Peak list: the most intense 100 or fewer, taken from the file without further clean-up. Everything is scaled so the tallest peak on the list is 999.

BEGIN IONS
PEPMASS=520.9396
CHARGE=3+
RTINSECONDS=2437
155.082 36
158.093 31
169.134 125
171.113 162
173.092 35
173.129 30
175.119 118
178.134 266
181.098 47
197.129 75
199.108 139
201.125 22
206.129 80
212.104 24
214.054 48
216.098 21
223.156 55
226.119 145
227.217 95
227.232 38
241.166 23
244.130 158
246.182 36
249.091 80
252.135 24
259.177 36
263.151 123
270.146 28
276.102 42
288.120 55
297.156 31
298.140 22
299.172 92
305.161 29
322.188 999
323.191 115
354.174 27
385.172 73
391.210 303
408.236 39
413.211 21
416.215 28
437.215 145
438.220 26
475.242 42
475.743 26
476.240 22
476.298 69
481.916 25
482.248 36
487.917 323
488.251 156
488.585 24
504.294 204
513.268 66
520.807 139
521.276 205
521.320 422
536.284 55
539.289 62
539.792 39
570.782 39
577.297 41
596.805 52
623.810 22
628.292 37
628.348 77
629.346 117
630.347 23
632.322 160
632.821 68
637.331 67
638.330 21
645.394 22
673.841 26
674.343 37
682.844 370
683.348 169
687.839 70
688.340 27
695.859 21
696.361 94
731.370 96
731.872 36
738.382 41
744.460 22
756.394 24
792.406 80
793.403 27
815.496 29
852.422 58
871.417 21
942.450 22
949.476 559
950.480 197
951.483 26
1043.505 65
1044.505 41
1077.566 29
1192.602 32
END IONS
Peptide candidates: {"VPTADKPNTTVN(+0.98)FR": "99%"}
Mods: deamidation on N12
Molecular formula: C68H109N19O23
Mass error: +1.7 ppm
Share of listed intensity explained: 61%
Backbone bonds with an ion: 13 of 13
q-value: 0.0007
Source protein: Eukaryotic translation initiation factor 4 gamma 3 isoform X1 (eif4g3a, A0A8M3BDQ6)
Residues: 945-958
Organism: Danio rerio
Residues the ladder does not order: none
Ion assignments: y1+ at 175.119 | y2+ at 322.188 | y3+ at 437.215 | y4+ at 536.284 | y5+ at 637.331 | y6+ at 738.382 | y7+ at 852.422 | y8+ at 949.476 | y8++ at 475.242 | y9+ at 1077.566 | y9++ at 539.289 | y10+ at 1192.602 | y10++ at 596.805 | y11++ at 632.322 | y12++ at 682.844 | y13++ at 731.370 | y13+++ at 487.917 | b2+ at 197.129 | b10++ at 513.268 | y1-NH3+ at 158.093 | y2-NH3+ at 305.161 | y11-NH3++ at 623.810 | y12-H2O++ at 673.841 | a2+ at 169.134 | int. TA-H2O at 155.082 | int. PT-CO at 171.113 | int. TA at 173.092 | int. TV-CO at 173.129 | int. PT-H2O at 181.098 | int. PT at 199.108 | int. TV at 201.125 | int. PN at 212.104 | int. NT at 216.098 | int. DK at 244.130 | int. PTA-H2O at 252.135 | int. PTA at 270.146 | int. TAD at 288.120 | int. PTAD at 385.172 | int. TADK at 416.215 | int. PNTTVN(+0.98) at 628.292 | y2+ 13C at 323.191 | y3+ 13C at 438.220 | y8++ 13C at 475.743 | y8++ 13C2 at 476.240 | y13+++ 13C at 488.251 | y13+++ 13C2 at 488.585 | y9++ 13C at 539.792 | y11++ 13C at 632.821 | y5+ 13C at 638.330 | y12-H2O++ 13C at 674.343 | y12++ 13C at 683.348 | y13++ 13C at 731.872 | y8+ 13C at 950.480 | y8+ 13C2 at 951.483

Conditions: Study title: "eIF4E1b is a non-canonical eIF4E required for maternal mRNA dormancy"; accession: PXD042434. The biological material was derived from Danio rerio. The proteins were cleaved with trypsin. Spectra were acquired by HCD fragmentation.